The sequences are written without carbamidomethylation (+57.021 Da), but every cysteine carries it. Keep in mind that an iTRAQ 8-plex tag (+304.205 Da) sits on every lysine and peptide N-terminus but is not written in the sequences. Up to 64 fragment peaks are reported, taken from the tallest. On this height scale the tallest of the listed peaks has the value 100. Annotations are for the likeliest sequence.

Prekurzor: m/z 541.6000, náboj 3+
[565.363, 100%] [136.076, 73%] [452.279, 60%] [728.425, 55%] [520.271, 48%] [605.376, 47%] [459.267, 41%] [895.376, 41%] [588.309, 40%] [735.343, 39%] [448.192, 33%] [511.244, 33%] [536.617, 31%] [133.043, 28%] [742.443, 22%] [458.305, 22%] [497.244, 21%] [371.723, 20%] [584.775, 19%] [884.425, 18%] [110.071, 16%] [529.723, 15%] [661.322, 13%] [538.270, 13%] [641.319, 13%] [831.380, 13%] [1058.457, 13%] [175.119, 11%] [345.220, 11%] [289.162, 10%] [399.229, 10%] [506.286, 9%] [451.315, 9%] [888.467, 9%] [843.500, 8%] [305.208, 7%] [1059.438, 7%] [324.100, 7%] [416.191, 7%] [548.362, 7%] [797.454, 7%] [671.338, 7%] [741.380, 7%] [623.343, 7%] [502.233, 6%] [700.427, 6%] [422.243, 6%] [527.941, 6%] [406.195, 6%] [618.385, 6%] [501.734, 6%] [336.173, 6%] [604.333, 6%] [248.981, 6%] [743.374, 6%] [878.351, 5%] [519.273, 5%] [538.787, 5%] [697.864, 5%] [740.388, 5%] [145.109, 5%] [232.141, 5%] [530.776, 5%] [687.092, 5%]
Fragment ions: 133.043 = imm(C(cam)), 136.076 = imm(Y), 175.119 = y1, 289.162 = y2, 324.100 = YC internal, 416.191 = y7-CH4SO^2, 448.192 = y7^2, 452.279 = b1, 459.267 = y4, 520.271 = precursor-CH4SO^3, 529.723 = y8^2, 565.363 = b2, 588.309 = y5, 700.427 = a3, 728.425 = b3, 735.343 = y6, 831.380 = y7-CH4SO, 878.351 = y7-NH3, 888.467 = b4, 895.376 = y7
Match: FLYCM(ox)EGINR (confidence 99%)
Modified residues: oxidation on M5 | Formula: C64[13C]7H111N18[15N]O20S2 | Precursor error: -7.2 ppm | Cleavages seen: 8 of 9 | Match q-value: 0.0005 | From protein: Ribulose bisphosphate carboxylase large chain (rbcL, Q9TK52) | Precursor neutral mass: 1621.778 Da | Stretches of unproven order: G7-I8

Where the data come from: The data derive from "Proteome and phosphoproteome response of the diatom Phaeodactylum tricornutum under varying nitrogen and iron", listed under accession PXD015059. The sample material stems from Phaeodactylum tricornutum. Conditions of this sample: material: cells. Digestion was done with trypsin. Mass spectrometer used: LTQ Orbitrap Velos.